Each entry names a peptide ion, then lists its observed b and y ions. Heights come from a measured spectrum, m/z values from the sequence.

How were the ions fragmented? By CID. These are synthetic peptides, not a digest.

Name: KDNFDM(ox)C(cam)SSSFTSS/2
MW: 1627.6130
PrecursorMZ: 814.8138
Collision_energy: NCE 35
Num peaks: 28
244.129 13 b2
294.130 72 y3
358.172 49 b3
441.198 35 y4
464.170 26 b7++
505.241 36 b4
528.230 94 y5
551.202 56 b9++
594.718 124 b10++
615.262 74 y6
620.267 146 b5
668.253 147 b11++
702.294 118 y7
718.776 673 b12++
762.292 999 b13++
767.303 58 b6
862.325 52 y8
927.333 76 b7
1009.360 58 y9
1014.366 143 b8
1101.398 141 b9
1124.387 97 y10
1188.430 144 b10
1271.455 14 y11
1335.498 362 b11
1385.498 6 y12
1436.546 65 b12
1500.525 34 y13

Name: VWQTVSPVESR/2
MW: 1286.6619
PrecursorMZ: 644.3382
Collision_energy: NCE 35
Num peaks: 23
262.151 14 y2
286.155 71 b2
294.161 3 y5++
337.677 2 y6++
387.211 3 y7++
391.194 16 y3
414.214 74 b3
490.262 3 y4
501.764 75 y9++
515.261 71 b4
587.315 164 y5
594.804 35 y10++
614.330 397 b5
674.347 999 y6
701.362 58 b6
773.415 106 y7
798.414 3 b7
874.463 192 y8
897.483 11 b8
1002.521 161 y9
1026.526 14 b9
1113.557 4 b10
1188.601 4 y10

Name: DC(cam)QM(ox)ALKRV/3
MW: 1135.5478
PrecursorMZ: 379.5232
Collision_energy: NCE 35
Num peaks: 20
118.086 2 y1
137.597 2 y2++
258.187 22 y4++
274.187 12 y2
276.065 149 b2
293.705 79 y5++
367.223 200 y6++
402.282 25 y3
404.123 8 b3
431.252 999 y7++
510.242 24 b8++
511.268 132 y8++
515.366 9 y4
551.159 15 b4
586.404 9 y5
622.196 8 b5
733.439 1 y6
735.280 1 b6
861.497 1 y7
863.375 1 b7

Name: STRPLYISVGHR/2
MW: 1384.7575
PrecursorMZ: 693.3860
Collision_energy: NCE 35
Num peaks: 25
312.178 25 y2
334.696 10 y6++
345.188 253 b3
369.199 51 y3
416.227 47 y7++
416.240 47 b7++
442.241 14 b4
468.268 23 y4
509.290 4 b9++
521.296 67 y9++
555.300 132 y5
555.325 132 b5
599.346 78 y10++
606.330 77 b11++
668.384 156 y6
718.388 34 b6
831.447 198 y7
831.472 198 b7
918.504 66 b8
944.531 30 y8
1017.573 87 b9
1041.584 999 y9
1074.594 128 b10
1211.653 398 b11
1298.733 2 y11

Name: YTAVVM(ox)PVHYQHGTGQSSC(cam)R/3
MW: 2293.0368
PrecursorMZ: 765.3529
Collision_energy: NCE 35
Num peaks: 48
255.110 5 y4++
265.118 27 b2
319.140 12 y5++
335.150 4 y2
336.155 41 b3
347.650 8 y6++
398.174 4 y7++
422.182 8 y3
426.685 9 y8++
435.224 76 b4
495.215 34 y9++
507.758 15 b9++
509.214 15 y4
534.292 61 b5
559.244 140 y10++
589.289 9 b10++
637.272 28 y5
640.775 66 y11++
681.328 61 b6
694.294 68 y6
709.305 66 y12++
721.848 94 b12++
750.359 42 b13++
758.839 11 y13++
778.380 6 b7
795.341 25 y7
800.882 28 b14++
807.366 631 y14++
829.393 13 b15++
852.363 89 y8
877.449 9 b8
880.883 520 y15++
930.417 999 y16++
936.939 5 b17++
979.952 282 y17++
980.455 282 b18++
989.422 23 y9
1014.508 25 b9
1015.470 554 y18++
1060.470 19 b19++
1065.994 62 y19++
1117.480 18 y10
1177.571 6 b10
1280.544 13 y11
1305.630 17 b11
1417.603 12 y12
1442.688 1 b12
1516.671 2 y13

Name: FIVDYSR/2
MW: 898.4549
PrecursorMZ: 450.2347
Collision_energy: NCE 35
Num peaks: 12
175.119 3 y1
261.160 353 b2
262.151 35 y2
320.158 11 y5++
360.228 63 b3
376.701 3 y6++
425.214 40 y3
475.255 21 b4
540.241 154 y4
639.310 999 y5
725.350 3 b6
752.394 16 y6

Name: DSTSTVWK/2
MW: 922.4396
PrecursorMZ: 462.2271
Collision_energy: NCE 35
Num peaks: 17
147.113 219 y1
203.066 334 b2
267.158 16 y4++
304.114 142 b3
310.674 18 y5++
333.192 619 y2
361.198 171 y6++
391.146 119 b4
404.714 62 y7++
432.261 269 y3
492.194 86 b5
533.308 509 y4
591.262 195 b6
620.340 879 y5
721.388 999 y6
777.341 213 b7
808.420 19 y7

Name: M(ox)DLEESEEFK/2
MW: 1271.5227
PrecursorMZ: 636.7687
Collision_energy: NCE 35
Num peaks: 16
263.070 276 b2
294.181 171 y2
320.153 1 y5++
376.154 433 b3
423.224 90 y3
505.196 271 b4
552.266 117 y4
639.298 16 y5
721.271 34 b6
768.341 681 y6
850.313 41 b7
897.384 999 y7
979.356 103 b8
1010.468 421 y8
1125.495 67 y9
1126.424 80 b9

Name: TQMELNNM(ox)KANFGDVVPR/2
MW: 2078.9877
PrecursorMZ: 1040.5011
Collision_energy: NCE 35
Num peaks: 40
361.154 69 b3
371.240 211 y3
470.309 999 y4
490.197 48 b4
585.336 145 y5
603.281 102 b5
625.322 31 y11++
642.357 356 y6
646.292 47 b11++
682.343 59 y12++
717.324 68 b6
739.364 88 y13++
748.337 29 b13++
789.425 263 y7
795.906 367 y14++
805.851 36 b14++
831.367 148 b7
855.385 44 b15++
860.428 113 y15++
903.468 569 y8
925.948 461 y16++
953.445 49 b17++
974.505 848 y9
978.402 164 b8
1102.600 320 y10
1106.497 105 b9
1177.534 123 b10
1249.636 142 y11
1291.577 201 b11
1363.679 283 y12
1438.645 75 b12
1477.722 283 y13
1495.667 33 b13
1590.806 94 y14
1610.694 513 b14
1709.762 81 b15
1719.848 34 y15
1808.831 347 b16
1850.889 28 y16
1905.883 24 b17

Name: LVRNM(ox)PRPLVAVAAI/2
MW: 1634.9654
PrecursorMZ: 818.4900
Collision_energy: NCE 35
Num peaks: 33
274.176 10 y3
369.261 112 b3
373.245 8 y4
442.250 12 b7++
444.282 13 y5
455.298 170 y9++
483.304 116 b4
543.350 30 y6
547.319 2 b9++
596.853 32 b10++
630.339 83 b5
632.371 52 b11++
634.363 43 y12++
656.434 9 y7
681.906 71 b12++
712.414 118 y13++
717.424 121 b13++
727.392 9 b6
752.943 427 b14++
753.487 427 y8
761.948 999 y14++
883.493 66 b7
909.588 9 y9
980.546 2 b8
1006.641 260 y10
1093.630 2 b9
1153.676 48 y11
1192.698 3 b10
1267.719 87 y12
1362.804 2 b12
1423.820 9 y13
1433.841 1 b13
1504.878 1 b14

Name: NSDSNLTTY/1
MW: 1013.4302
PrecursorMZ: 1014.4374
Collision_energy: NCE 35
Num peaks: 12
317.109 27 b3
384.177 33 y3
404.141 30 b4
497.261 29 y4
518.184 92 b5
611.304 36 y5
631.268 999 b6
698.336 410 y6
732.316 655 b7
813.362 46 y7
833.364 791 b8
900.395 78 y8

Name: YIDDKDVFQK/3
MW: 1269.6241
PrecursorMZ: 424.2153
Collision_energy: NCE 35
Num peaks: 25
138.089 3 y2++
147.113 85 y1
211.624 35 y3++
261.158 36 y4++
275.171 42 y2
277.155 608 b2
318.671 56 y5++
375.669 127 b6++
382.719 267 y6++
392.182 301 b3
422.240 1 y3
440.232 35 y7++
497.746 29 y8++
507.209 48 b4
521.308 160 y4
554.288 999 y9++
562.767 26 b9++
635.304 57 b5
636.335 213 y5
750.330 42 b6
764.430 17 y6
849.399 40 b7
879.457 5 y7
994.484 2 y8
996.467 11 b8

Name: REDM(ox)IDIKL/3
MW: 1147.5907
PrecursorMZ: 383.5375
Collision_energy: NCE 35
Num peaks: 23
132.102 81 y1
187.144 18 y3++
201.093 24 b3++
244.658 47 y4++
260.197 63 y2
274.610 304 b4++
286.151 38 b2
301.200 150 y5++
331.152 174 b5++
373.281 290 y3
374.717 408 y6++
388.666 31 b6++
401.178 105 b3
432.231 16 y7++
445.208 21 b7++
488.308 999 y4
509.255 321 b8++
548.213 625 b4
601.392 151 y5
661.297 43 b5
748.427 1 y6
776.324 12 b6
889.408 27 b7